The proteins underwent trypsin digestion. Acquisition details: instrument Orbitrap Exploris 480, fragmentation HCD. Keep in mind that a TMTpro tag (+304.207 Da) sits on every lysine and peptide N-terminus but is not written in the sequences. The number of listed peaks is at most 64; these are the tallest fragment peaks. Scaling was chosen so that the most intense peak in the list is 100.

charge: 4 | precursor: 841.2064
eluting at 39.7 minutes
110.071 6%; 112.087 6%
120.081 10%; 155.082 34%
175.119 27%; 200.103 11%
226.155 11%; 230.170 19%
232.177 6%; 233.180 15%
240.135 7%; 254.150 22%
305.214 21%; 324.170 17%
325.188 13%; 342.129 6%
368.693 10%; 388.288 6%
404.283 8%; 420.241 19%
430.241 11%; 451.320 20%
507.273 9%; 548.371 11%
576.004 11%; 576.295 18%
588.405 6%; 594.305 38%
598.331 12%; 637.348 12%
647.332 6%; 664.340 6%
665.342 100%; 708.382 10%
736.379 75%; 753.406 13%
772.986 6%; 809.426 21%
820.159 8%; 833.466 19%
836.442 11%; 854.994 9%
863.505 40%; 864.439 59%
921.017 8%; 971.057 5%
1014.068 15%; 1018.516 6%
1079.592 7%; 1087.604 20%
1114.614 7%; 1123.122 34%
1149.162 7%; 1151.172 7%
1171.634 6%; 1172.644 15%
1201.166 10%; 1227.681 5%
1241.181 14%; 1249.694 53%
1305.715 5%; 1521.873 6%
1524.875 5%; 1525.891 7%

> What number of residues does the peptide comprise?
27 amino acid residues.

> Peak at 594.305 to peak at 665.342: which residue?
Here the gap is 71.037, a match for alanine (A) with its residue mass of 71.037.

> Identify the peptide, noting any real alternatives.
DSSAAQPGVAFSVDNTIKRPNPAPGTR
Estimated confidence: 0.99
Not ruled out: none found

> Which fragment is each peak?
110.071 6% [unknown]; 112.087 6% [immonium R-NH3]
120.081 10% [immonium F]; 155.082 34% [int(PG)]
175.119 27% [y1]; 200.103 11% [int(AQ)]
226.155 11% [unknown]; 230.170 19% [unknown]
232.177 6% [unknown]; 233.180 15% [unknown]
240.135 7% [unknown]; 254.150 22% [int(PGV)]
305.214 21% [cleaved tag]; 324.170 17% [unknown]
325.188 13% [int(PGVA)]; 342.129 6% [unknown]
368.693 10% [unknown]; 388.288 6% [unknown]
404.283 8% [unknown]; 420.241 19% [b1]
430.241 11% [y4]; 451.320 20% [unknown]
507.273 9% [b2]; 548.371 11% [unknown]
576.004 11% [y13^3]; 576.295 18% [b3-H2O]
588.405 6% [unknown]; 594.305 38% [b3]
598.331 12% [y6]; 637.348 12% [a4]
647.332 6% [b4-H2O]; 664.340 6% [unknown]
665.342 100% [b4]; 708.382 10% [a5]
736.379 75% [b5]; 753.406 13% [unknown]
772.986 6% [unknown]; 809.426 21% [y8]
820.159 8% [unknown]; 833.466 19% [y21^3]
836.442 11% [a6]; 854.994 9% [y13-NH3^2]
863.505 40% [y13^2]; 864.439 59% [b6]
921.017 8% [y14^2]; 971.057 5% [unknown]
1014.068 15% [y16^2]; 1018.516 6% [b8]
1079.592 7% [unknown]; 1087.604 20% [y17^2]
1114.614 7% [y18-NH3^2]; 1123.122 34% [y18^2]
1149.162 7% [unknown]; 1151.172 7% [unknown]
1171.634 6% [unknown]; 1172.644 15% [unknown]
1201.166 10% [y20^2]; 1227.681 5% [unknown]
1241.181 14% [y21-NH3^2]; 1249.694 53% [y21^2]
1305.715 5% [unknown]; 1521.873 6% [unknown]
1524.875 5% [unknown]; 1525.891 7% [unknown]

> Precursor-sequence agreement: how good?
Theoretical m/z = 841.2082, thus error = -2.1 ppm.

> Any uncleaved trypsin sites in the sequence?
1, C-terminal to K18.